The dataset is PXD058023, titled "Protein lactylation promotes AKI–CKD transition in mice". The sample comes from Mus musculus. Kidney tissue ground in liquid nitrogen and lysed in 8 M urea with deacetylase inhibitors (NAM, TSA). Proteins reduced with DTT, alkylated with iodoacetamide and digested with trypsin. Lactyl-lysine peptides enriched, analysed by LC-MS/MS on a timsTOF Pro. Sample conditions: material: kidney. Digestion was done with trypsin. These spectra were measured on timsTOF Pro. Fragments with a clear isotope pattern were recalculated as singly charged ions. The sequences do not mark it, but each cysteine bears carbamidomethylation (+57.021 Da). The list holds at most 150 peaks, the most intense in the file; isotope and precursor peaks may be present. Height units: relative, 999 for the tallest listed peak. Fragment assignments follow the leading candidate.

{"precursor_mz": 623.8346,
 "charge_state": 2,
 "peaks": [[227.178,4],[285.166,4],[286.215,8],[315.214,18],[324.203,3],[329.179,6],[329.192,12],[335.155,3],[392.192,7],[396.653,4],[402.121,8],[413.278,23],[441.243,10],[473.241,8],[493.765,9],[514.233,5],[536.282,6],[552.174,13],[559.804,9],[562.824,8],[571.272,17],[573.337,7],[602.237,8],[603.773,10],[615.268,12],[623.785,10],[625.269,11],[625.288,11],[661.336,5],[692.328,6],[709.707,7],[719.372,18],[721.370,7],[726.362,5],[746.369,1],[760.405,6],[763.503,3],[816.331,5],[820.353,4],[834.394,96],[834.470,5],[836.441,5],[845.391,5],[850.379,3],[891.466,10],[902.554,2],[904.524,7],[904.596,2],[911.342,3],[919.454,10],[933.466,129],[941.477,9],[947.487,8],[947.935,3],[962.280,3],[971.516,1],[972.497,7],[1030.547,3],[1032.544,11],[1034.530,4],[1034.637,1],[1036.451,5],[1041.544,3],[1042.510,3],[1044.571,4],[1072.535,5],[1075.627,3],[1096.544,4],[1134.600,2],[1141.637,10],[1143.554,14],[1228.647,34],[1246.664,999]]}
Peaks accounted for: 719.372 (y6), 834.394 (y7 +D), 933.466 (y8 +V), 1032.544 (y9 +V), 413.278 (b3 +K[hydroxyisobutyryl]VV), 971.516 (b8), 726.362 (b6-18), 286.215 (a2), 1246.664 (prec)
Interpretation: K[hydroxyisobutyryl]VVDDTNITR (0.40); or something else (0.60)
Neutral mass: 1245.655 Da